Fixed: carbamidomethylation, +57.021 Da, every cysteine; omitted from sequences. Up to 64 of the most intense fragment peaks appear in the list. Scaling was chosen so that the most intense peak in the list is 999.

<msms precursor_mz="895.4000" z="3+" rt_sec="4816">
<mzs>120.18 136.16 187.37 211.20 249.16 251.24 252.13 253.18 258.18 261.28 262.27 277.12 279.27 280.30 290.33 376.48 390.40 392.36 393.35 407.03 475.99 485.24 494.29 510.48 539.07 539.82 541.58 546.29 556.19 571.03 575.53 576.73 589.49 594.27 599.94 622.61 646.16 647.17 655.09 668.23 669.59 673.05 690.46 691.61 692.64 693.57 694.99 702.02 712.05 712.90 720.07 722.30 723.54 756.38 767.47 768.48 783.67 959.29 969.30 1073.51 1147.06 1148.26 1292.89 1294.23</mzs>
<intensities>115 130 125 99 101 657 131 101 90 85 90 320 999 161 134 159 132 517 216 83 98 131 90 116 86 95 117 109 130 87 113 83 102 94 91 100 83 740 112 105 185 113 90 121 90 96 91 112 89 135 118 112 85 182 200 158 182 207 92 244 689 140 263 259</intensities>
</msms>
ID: DYIFEVMDCSMPLIGEHQVEDR via the M+1 peak
Probability correct: 0.35
Could also be: other (0.65)
Peak annotations: 120.18 (Imm-F); 136.16 (Imm-Y); 251.24 (a2+); 261.28 (b2-H2O+); 279.27 (b2+); 290.33 (y2+); 392.36 (b3+); 647.17 (y11++); 673.05 (y17+++); 767.47 (b6+); 783.67 (y6+); 959.29 (y16++); 1292.89 (y11+)

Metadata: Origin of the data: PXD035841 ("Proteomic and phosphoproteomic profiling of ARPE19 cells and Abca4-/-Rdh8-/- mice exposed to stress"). The study covers Homo sapiens and Mus musculus. Conditions of this sample: genotype: Abca4-/-Rdh8-/- double knockout; material: retina. Cleaved with trypsin. MS/MS on Orbitrap Fusion Lumos, fragmentation by HCD. Expect fragment mass errors of up to 0.5 m/z.